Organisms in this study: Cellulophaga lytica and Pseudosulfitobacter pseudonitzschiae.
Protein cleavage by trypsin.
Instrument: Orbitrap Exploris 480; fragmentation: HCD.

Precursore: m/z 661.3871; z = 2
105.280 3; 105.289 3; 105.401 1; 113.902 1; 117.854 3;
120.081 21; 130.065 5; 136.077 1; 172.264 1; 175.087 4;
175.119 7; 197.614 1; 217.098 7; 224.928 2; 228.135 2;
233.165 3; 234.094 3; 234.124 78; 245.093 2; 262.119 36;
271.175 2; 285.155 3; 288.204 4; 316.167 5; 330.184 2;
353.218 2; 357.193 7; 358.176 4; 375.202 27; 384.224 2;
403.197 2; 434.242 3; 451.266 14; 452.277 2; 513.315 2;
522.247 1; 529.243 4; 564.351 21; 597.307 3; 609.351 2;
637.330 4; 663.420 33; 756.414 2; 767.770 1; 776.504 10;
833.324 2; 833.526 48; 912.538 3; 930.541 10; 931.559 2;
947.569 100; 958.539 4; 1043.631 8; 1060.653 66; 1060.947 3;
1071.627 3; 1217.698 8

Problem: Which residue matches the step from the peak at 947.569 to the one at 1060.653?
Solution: Here the gap is 113.084, a match for leucine or isoleucine (L/I) with its residue mass of 113.084.

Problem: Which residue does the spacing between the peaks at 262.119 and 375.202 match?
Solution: A difference of 113.083 is observed; it matches leucine or isoleucine (L/I), residue mass 113.084.

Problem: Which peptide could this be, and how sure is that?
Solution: NFLNGLVIYLR
Probability: 0.99
Other contenders: none

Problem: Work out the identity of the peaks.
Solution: {"y8": 947.569, "a2": 234.124, "y9": 1060.653, "y7": 833.526, "b2": 262.119, "y5": 663.420, "b3": 375.202, "y4": 564.351, "immonium F": 120.081, "y3": 451.266, "y8-NH3": 930.541, "y6": 776.504, "y9-NH3": 1043.631, "y1": 175.119, "b3-H2O": 357.193, "b5-NH3": 529.243, "y2": 288.204, "b3-NH3": 358.176, "internal LNG": 285.155, "y3-NH3": 434.242, "b2-NH3": 245.093, "internal NGLV": 384.224, "internal LN": 228.135, "y2-NH3": 271.175, "immonium Y": 136.077}

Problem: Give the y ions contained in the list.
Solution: y1, y2, y3, y4, y5, y6, y7, y8 and y9.

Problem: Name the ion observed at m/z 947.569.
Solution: The identity of the m/z 947.569 peak is y8: the last 8 residues (NGLVIYLR), charge 1+.